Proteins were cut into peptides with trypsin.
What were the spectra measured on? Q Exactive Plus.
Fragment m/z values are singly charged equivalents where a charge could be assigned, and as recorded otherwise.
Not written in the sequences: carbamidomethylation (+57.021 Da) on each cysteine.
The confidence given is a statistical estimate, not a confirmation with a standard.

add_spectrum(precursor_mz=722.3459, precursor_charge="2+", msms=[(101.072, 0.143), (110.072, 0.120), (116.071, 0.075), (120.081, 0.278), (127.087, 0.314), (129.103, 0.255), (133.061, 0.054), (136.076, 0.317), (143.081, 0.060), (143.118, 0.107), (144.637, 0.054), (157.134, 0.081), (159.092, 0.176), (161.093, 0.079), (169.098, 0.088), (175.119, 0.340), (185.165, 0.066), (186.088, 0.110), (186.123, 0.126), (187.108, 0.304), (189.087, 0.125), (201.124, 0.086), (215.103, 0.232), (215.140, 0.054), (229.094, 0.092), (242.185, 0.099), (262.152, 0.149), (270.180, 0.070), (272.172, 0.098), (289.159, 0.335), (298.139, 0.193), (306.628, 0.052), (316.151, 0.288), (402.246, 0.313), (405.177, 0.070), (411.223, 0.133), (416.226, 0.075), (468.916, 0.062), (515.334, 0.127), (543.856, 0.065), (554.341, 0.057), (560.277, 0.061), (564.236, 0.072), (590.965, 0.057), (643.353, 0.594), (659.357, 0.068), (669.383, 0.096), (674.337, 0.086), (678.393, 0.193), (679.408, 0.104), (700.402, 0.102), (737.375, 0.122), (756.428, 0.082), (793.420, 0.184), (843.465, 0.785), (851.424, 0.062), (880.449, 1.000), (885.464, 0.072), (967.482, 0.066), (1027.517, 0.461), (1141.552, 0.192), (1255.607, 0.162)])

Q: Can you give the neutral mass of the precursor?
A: Evaluating 2 × (m/z − 1.00728) gives 1442.677 Da.

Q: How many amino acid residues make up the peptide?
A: Residue count: 13.

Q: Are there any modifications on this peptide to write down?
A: The answer is no.

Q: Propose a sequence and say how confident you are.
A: STNNFSDYILGGR (99%)

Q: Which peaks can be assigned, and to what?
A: imm. F = 120.081, imm. Y = 136.076, a2 = 161.093, y1 = 175.119, b2 = 189.087, y3 = 289.159, y4 = 402.246, y5 = 515.334, b5 = 564.236, y6 = 678.393, y7 = 793.420, y8 = 880.449, y9 = 1027.517, y10 = 1141.552, y11 = 1255.607